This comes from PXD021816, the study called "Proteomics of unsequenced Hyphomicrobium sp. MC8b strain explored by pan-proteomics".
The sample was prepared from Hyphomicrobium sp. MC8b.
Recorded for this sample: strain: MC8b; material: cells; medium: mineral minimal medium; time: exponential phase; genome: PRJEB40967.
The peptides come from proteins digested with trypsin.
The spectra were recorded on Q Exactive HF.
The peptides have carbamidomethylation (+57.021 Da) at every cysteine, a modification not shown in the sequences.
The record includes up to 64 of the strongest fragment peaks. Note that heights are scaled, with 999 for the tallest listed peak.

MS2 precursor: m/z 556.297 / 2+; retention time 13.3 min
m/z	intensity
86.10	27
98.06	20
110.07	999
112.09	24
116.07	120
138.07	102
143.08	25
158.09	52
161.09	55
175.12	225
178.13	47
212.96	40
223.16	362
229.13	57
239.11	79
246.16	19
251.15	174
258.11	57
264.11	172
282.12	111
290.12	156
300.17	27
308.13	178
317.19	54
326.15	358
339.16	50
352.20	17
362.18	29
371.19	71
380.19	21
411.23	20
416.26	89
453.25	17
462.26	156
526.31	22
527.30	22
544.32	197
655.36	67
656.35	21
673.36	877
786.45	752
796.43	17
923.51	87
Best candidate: STHIEQVAAR
Confidence: 0.99
Also possible: none
Modified residues: none
Molecular formula: C46H78N16O16
Share of listed intensity explained: 85%
Cleavages seen: 8 of 9
Residues the ladder does not order: S1-T2
Peak labels:
- Imm-L/I, 86.10
- Imm-H, 110.07
- Imm-R-NH3, 112.09
- internal AA, 143.08
- y(1)-NH3+, 158.09
- a(2)+, 161.09
- y(1)+, 175.12
- internal HI-CO, 223.16
- y(2)-NH3+, 229.13
- internal TH, 239.11
- y(2)+, 246.16
- internal HI, 251.15
- internal EQ, 258.11
- y(3)-NH3+, 300.17
- b(3)-H2O+, 308.13
- y(3)+, 317.19
- b(3)+, 326.15
- internal THI, 352.20
- internal HIE-H2O, 362.18
- internal IEQ, 371.19
- internal HIE, 380.19
- y(4)+, 416.26
- y(8)-H2O++, 453.25
- y(8)++, 462.26
- y(5)-NH3+, 527.30
- y(5)+, 544.32
- y(6)-H2O+, 655.36
- y(6)+, 673.36
- y(7)+, 786.45
- y(8)+, 923.51